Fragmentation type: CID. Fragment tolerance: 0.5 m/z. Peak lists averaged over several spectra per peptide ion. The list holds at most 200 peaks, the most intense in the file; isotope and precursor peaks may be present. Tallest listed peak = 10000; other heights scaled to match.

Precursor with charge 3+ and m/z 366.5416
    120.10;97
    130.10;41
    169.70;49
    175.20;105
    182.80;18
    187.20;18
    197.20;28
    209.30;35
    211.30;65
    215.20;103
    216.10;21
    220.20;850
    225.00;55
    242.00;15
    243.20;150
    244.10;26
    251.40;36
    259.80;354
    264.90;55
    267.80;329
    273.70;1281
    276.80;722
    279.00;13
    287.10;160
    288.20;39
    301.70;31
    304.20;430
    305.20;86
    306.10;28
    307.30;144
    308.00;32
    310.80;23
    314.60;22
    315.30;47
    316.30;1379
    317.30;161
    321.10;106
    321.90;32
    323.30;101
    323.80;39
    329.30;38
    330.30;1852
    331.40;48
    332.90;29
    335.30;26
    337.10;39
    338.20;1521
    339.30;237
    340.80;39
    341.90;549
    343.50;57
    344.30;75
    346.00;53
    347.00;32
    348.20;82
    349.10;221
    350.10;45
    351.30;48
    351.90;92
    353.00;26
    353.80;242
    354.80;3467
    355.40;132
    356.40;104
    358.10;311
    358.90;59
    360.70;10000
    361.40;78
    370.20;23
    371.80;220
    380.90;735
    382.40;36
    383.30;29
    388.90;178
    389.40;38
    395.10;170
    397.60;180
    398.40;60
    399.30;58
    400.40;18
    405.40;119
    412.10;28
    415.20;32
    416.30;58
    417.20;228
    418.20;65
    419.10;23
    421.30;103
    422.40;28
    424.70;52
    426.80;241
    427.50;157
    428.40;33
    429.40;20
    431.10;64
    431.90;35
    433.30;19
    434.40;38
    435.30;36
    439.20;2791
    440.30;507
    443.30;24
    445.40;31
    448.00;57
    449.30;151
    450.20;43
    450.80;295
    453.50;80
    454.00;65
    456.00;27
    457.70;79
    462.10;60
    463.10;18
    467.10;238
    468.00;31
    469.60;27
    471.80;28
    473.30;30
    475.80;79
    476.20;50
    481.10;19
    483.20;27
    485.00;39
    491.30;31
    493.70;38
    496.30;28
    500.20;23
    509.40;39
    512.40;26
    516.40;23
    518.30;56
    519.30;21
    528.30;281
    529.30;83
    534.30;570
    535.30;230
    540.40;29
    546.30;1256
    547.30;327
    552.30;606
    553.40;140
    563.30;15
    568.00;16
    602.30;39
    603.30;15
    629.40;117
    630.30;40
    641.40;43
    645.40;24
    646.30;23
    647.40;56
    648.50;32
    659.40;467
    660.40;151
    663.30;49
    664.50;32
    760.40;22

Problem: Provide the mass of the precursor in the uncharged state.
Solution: (m/z − 1.00728) × 3 = 1096.603 Da.

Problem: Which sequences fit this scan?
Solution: FRLELTYR
Est. probability: 99%

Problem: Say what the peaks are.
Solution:
- precursor-H2O^3, 360.70
- y(3), 439.20
- b(5)^2, 330.30
- y(2), 338.20
- b(4)^2, 273.70
- b(4), 546.30
- y(3)^2, 220.20
- b(6)^2, 380.90
- y(4)^2, 276.80
- y(4), 552.30
- y(4)-H2O, 534.30
- y(3) iso1, 440.30
- b(5), 659.40
- b(2), 304.20
- y(4)-H2O^2, 267.80
- b(4) iso1, 547.30
- b(4)-H2O, 528.30
- b(3), 417.20
- b(6)-H2O^2, 371.80
- b(5) iso1, 660.40
- y(4) iso1, 553.40
- b(4)-H2O iso1, 529.30
- b(3) iso1, 418.20

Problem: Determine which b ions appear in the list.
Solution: b2, b3, b4, b5 and b6.

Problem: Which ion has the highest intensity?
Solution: The ion observed at m/z 360.70 is precursor-H2O^3. It represents the whole peptide after loss of water.

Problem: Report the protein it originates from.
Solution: Aminopeptidase B (Rnpep, O09175), residues 136 to 143.

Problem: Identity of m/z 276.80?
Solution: The peak at m/z 276.80 comes from y(4)^2, that is, the last 4 residues (LTYR), charge 2+.